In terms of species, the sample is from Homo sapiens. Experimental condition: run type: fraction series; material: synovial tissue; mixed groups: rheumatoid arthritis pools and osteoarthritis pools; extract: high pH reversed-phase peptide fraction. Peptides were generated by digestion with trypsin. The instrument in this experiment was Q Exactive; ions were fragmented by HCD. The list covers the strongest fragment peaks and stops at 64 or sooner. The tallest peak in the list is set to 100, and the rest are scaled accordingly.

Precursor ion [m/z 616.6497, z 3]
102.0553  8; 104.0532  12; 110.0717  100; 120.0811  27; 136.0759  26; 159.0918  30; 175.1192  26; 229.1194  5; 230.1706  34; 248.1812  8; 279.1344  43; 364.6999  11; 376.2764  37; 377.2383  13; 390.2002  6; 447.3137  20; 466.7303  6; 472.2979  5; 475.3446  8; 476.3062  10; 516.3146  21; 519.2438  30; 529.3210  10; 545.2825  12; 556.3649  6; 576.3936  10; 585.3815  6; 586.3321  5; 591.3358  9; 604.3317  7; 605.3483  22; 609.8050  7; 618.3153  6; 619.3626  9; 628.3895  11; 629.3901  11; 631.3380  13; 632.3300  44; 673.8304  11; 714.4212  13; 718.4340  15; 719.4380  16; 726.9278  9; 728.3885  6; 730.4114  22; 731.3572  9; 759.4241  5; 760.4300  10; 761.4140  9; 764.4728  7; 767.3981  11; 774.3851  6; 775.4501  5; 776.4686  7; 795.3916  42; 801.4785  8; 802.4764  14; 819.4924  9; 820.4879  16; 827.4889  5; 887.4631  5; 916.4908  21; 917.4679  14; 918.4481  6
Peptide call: (tmt)-C(cam)ELYHWVDLLDR [very strong]
Mods: a TMT 6/10/11-plex tag on the N-terminus and carbamidomethylation on C1 | Formula: C81[13C]4H127N20[15N]O23S | Calculated mass: 1846.9239 Da | Error: +1.8 ppm | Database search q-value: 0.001 | Protein match: E3 ubiquitin-protein ligase HUWE1 (HUWE1, Q7Z6Z7) | Residues: 49-60 | Stretches of unproven order: L9-D11
What each peak is:
102.0553  8 E immonium; 104.0532  12 ?; 110.0717  100 H immonium; 120.0811  27 ?; 136.0759  26 Y immonium; 159.0918  30 W immonium; 175.1192  26 y1; 229.1194  5 DL internal; 230.1706  34 cleaved tag; 248.1812  8 ?; 279.1344  43 ?; 364.6999  11 ?; 376.2764  37 ?; 377.2383  13 ?; 390.2002  6 b1; 447.3137  20 ?; 466.7303  6 b5++; 472.2979  5 ?; 475.3446  8 ?; 476.3062  10 ?; 516.3146  21 y4; 519.2438  30 b2; 529.3210  10 ?; 545.2825  12 ?; 556.3649  6 ?; 576.3936  10 ?; 585.3815  6 ?; 586.3321  5 ?; 591.3358  9 ?; 604.3317  7 a3; 605.3483  22 ?; 609.8050  7 ?; 618.3153  6 ?; 619.3626  9 ?; 628.3895  11 ?; 629.3901  11 ?; 631.3380  13 y5; 632.3300  44 b3; 673.8304  11 ?; 714.4212  13 ?; 718.4340  15 ?; 719.4380  16 ?; 726.9278  9 ?; 728.3885  6 ?; 730.4114  22 y6; 731.3572  9 ?; 759.4241  5 ?; 760.4300  10 ?; 761.4140  9 ?; 764.4728  7 ?; 767.3981  11 a4; 774.3851  6 ?; 775.4501  5 ?; 776.4686  7 ?; 795.3916  42 b4; 801.4785  8 ?; 802.4764  14 ?; 819.4924  9 ?; 820.4879  16 ?; 827.4889  5 ?; 887.4631  5 ?; 916.4908  21 y7; 917.4679  14 ?; 918.4481  6 ?